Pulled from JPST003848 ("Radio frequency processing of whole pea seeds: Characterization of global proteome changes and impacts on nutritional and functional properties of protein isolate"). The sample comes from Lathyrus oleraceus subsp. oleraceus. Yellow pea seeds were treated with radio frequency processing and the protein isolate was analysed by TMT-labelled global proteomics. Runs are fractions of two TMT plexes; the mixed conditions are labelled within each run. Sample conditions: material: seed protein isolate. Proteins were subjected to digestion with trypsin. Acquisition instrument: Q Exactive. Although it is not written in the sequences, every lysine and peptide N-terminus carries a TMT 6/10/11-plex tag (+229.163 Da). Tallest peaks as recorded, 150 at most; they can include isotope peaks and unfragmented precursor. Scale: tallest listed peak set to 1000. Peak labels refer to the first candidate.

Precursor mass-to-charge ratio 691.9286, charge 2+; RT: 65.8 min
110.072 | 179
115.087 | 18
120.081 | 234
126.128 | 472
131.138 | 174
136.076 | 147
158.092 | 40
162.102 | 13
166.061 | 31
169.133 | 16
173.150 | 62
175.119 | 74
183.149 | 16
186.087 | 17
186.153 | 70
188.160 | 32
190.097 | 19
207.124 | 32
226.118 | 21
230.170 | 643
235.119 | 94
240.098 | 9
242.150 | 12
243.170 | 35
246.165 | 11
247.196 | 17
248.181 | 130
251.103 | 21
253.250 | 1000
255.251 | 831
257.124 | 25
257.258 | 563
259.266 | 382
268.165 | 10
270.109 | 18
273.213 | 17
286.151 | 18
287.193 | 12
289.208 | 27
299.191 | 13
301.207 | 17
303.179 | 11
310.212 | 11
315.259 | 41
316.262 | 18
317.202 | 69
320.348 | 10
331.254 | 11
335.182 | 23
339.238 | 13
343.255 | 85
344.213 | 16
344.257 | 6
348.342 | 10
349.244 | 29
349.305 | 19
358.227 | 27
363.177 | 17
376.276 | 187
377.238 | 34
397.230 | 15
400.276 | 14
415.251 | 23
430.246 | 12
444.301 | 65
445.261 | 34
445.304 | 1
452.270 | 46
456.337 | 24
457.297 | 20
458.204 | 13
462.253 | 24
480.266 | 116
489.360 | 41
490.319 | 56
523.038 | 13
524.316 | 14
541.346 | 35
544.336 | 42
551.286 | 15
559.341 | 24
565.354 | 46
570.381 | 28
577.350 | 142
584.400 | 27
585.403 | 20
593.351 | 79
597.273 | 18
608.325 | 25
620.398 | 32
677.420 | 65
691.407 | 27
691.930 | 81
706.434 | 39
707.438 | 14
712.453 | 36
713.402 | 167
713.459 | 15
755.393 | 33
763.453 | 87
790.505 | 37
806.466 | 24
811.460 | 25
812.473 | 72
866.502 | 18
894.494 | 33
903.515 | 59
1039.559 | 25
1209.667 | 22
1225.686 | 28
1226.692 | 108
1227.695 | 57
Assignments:
376.276: y1
489.360: y2
620.398: y3
677.420: y4
790.505: y5
317.202: b1
480.266: b2
593.351: b3
706.434: b4
763.453: b5
894.494: b6
462.253: b2-H2O
289.208: a1
452.270: a2
565.354: a3
866.502: a6
691.930: prec(2+)
136.076: Y immonium
230.170: whole tag
126.128: tag reporter
131.138: tag reporter
707.438: b4 iso1
Suggested sequence: SYILGMIK
Probability correct: 90%
Modifications: only the fixed ones | Calculated monoisotopic mass: 1381.8409 Da | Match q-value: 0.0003 | Observed mass: 1381.843 Da | Order not shown by the fragments: none
Looks chimeric with: LTPGDVFVIPAGHPVAVR, 3+, precursor 692.07. Ions: y1 175.119, b2 444.301, y5 541.346, b5 713.402, y8 806.466, b6 812.473, y9 903.515